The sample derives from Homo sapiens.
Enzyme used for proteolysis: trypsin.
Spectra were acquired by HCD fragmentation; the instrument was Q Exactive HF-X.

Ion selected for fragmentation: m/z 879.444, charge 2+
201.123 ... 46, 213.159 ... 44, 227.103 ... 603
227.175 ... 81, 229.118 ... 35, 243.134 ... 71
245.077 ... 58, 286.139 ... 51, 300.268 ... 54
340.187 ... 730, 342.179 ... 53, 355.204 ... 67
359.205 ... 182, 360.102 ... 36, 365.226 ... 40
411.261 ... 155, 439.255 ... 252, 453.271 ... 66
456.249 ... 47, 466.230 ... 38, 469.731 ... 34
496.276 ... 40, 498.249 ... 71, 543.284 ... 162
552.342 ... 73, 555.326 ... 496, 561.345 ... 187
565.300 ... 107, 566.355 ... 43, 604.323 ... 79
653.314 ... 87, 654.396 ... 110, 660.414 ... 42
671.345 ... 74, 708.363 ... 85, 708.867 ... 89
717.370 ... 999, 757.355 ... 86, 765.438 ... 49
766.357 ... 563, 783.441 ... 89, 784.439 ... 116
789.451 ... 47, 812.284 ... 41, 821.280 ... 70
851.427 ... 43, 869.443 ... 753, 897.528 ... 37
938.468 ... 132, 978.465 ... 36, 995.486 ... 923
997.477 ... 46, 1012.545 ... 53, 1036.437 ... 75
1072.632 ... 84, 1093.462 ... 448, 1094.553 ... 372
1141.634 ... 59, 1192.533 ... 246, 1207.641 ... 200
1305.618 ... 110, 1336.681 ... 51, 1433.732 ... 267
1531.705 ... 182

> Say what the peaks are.
  355.204 y(3)
  456.249 y(4)
  543.284 y(5)
  671.345 y(6)
  869.443 y(8)
  1036.437 y(9)
  1093.462 y(10)
  1192.533 y(11)
  1305.618 y(12)
  653.314 y(12)++
  1531.705 y(14)
  766.357 y(14)++
  227.175 b(2)
  453.271 b(4)
  566.355 b(5)
  851.427 y(8)-H2O
  938.468 y(9)-H3PO4
  469.731 y(9)-H3PO4++
  995.486 y(10)-H3PO4
  498.249 y(10)-H3PO4++
  1094.553 y(11)-H3PO4
  1207.641 y(12)-H3PO4
  604.323 y(12)-H3PO4++
  1336.681 y(13)-H3PO4
  1433.732 y(14)-H3PO4
  717.370 y(14)-H3PO4++
  757.355 y(14)-H2O++
  213.159 int LV
  227.103 int PE
  243.134 int EL
  340.187 int IPE
  439.255 int PELV
  496.276 int PELVG

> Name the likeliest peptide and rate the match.
IIPELVGS[Phospho]PTQSTSSR[Label:13C(6)]
How sure: high, 99%

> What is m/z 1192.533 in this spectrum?
The ion at m/z 1192.533 is y(11), corresponding to the last 11 residues (VGSPTQSTSSR), charge 1+.

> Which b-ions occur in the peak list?
b2, b4 and b5.

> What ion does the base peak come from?
Ion: y(14)-H3PO4++. m/z: 717.370. Corresponds to the last 14 residues (PELVGSPTQSTSSR), charge 2+ after loss of phosphoric acid.

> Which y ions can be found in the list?
y3, y4, y5, y6, y8, y9, y10, y11, y12 and y14.